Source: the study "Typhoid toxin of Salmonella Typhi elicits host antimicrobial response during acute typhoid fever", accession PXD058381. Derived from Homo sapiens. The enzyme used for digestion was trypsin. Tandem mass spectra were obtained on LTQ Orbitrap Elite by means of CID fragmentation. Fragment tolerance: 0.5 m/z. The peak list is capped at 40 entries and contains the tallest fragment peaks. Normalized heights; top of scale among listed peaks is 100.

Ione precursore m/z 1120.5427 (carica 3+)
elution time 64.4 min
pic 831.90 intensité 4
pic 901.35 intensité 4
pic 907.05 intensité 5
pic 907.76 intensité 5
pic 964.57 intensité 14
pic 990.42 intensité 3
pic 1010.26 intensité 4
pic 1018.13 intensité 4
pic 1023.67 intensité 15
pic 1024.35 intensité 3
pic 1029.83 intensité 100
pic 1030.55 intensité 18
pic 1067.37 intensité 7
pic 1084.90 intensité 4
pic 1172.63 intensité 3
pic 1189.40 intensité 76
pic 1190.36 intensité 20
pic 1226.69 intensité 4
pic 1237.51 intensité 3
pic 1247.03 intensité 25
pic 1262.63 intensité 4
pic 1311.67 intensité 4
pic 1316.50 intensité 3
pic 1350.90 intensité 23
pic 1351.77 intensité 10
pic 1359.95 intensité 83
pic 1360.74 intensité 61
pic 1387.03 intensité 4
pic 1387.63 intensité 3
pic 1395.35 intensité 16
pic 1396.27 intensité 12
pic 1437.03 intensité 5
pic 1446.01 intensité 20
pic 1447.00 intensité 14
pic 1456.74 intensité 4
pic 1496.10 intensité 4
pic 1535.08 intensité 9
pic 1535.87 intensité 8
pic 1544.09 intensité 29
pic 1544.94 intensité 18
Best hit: C[Carbamidomethyl]LPVTAPEN[Deamidated]GKIVSSAMEPDREYHFGQAVR
Confidence: 80%
Ion assignments: 1029.83 [y28+++ or b28+++]; 1359.95 [y24++]; 1189.40 [y21++]; 1544.09 [y28++ or b28++]; 1247.03 [y22++]; 1350.90 [y24-H2O++]; 1446.01 [y26++]; 1395.35 [y25++]; 964.57 [y26+++]; 1067.37 [y29+++]; 1262.63 [y10]; 1456.74 [y12-H2O]; 990.42 [y17++]